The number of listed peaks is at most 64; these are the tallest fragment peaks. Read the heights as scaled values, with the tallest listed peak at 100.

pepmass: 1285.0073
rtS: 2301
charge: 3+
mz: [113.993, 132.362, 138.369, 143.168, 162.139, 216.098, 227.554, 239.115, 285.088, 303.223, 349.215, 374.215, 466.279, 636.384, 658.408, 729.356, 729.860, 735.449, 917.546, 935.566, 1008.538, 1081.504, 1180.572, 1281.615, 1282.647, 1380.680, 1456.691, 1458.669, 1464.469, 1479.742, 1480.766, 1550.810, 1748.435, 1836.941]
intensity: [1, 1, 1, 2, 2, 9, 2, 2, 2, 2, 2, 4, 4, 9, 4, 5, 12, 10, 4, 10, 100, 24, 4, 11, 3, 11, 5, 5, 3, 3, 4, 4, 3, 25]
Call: [+43.0058]-MVLTKMKETAEAYLGKKVTHAVVTVPAYFNDAQR [0.60]
Neutral mass: 3852.000 Da
Annotation:
ion	m/z
y3	374.215
y9	1081.504
y10	1180.572
y11	1281.615
y12	1380.680
y13	1479.742
y14	1550.810
y18^2	1008.538
y27-H2O^2	1480.766
internal TH	239.115
internal KVTH	466.279

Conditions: Sample origin: Homo sapiens. Fragmentation was done with HCD.